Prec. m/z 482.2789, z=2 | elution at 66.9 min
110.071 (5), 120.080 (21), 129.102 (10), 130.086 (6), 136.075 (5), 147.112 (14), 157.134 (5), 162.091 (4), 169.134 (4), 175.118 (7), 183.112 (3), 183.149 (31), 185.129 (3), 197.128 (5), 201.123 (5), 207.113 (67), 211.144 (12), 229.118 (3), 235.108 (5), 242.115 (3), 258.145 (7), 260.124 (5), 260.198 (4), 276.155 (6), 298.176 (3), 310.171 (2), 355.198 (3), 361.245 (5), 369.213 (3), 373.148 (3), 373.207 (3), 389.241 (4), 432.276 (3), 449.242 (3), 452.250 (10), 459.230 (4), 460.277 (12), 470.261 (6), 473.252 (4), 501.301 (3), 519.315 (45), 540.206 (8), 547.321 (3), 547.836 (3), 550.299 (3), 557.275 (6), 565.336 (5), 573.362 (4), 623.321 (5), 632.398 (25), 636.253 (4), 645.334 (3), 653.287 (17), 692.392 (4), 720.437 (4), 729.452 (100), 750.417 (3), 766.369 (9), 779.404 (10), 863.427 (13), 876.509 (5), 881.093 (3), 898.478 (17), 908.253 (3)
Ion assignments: 729.45 y(7) | 207.11 a(2) | 519.32 y(5) | 183.15 internal PI-CO | 632.40 y(6) | 120.08 imm. F | 147.11 y(1) | 211.14 internal PI | 129.10 y(1)-H2O | 130.09 y(1)-NH3 | 470.26 internal PISAT | 201.12 internal IS | 260.12 internal SAT | 235.11 b(2) | 361.25 y(3) | 260.20 y(2) | 242.12 internal SAT-H2O | 369.21 internal PISA | 183.11 internal IS-H2O | 501.30 y(5)-H2O | 373.21 internal ISAT | 298.18 internal PIS
Assignment: SFPISATIK (99%)
Modified residues: none
Mass error: -0.5 ppm
Bond coverage: 6 of 8
Protein: Tektin (g.23911, A0A1B6GN08)
Location: 495-503
Order taken from the database: S1-F2, S5-A6

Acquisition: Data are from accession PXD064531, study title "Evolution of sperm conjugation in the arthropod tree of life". Digestion protease: trypsin. Acquisition was done on Orbitrap Fusion Lumos.